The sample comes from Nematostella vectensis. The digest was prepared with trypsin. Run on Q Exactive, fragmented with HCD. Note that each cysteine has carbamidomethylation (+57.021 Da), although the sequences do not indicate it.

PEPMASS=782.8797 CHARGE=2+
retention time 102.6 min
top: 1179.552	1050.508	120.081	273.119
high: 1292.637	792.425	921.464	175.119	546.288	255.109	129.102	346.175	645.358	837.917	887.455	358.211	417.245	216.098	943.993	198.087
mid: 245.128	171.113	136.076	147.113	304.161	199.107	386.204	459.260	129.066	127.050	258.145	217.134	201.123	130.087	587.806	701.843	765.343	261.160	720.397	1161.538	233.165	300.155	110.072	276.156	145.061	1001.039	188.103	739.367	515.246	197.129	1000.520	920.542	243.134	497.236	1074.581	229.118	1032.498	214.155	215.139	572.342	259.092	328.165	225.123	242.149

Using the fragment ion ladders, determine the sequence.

The 2+ precursor ion, m/z 782.8797, has neutral mass 1563.745 Da.

Take water plus a proton (19.018) as the start and read the y series from the C-terminus:
y1 175.119: +156.101 = R
y2 304.161: +129.042 = E
y3 417.245: +113.084 = L/I
y4 546.288: +129.043 = E
y5 645.358: +99.070 = V
y6 792.425: +147.067 = F
y7 921.464: +129.039 = E
y8 1050.508: +129.044 = E
y9 1179.552: +129.044 = E
y10 1292.637: +113.085 = L/I
MH+ minus the last y ion: 272.12 = a gap that this step does not resolve

b ions: N-terminus first, starting mass one proton (1.007):
b2 145.061: +144.054 = a mass that would fit G + S
b3 273.119: +128.058 = Q
b4 386.204: +113.085 = L/I
b5 515.246: +129.042 = E

These singly charged ions give only part of the sequence: [144.054 Da]QLEEEFVELER. Mass does not tell L from I, so L stands for either.

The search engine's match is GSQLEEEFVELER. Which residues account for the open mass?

144.054 Da is GS, whose residues add up to 144.053.
Total: 1563.742 Da calculated, 1563.745 Da from the precursor.

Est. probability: 99%
Assignments: {"immonium F": 120.081, "b2-H2O": 127.050, "b2": 145.061, "y1": 175.119, "internal-SQ-CO": 188.103, "internal-SQ-H2O": 198.087, "internal-VE-CO": 201.123, "internal-QL-CO": 214.155, "internal-LE-CO": 215.139, "internal-SQ": 216.098, "internal-LE-H2O": 225.123, "internal-VE": 229.118, "internal-QL": 242.149, "internal-LE": 243.134, "b3-H2O": 255.109, "internal-EE": 259.092, "b3": 273.119, "y2": 304.161, "a4": 358.211, "b4": 386.204, "y3": 417.245, "b5-H2O": 497.236, "b5": 515.246, "y4": 546.288, "y5": 645.358, "y11-H2O²⁺": 701.843, "y6": 792.425, "y7": 921.464, "y8-H2O": 1032.498, "y8": 1050.508, "y9-H2O": 1161.538, "y9": 1179.552, "y10": 1292.637}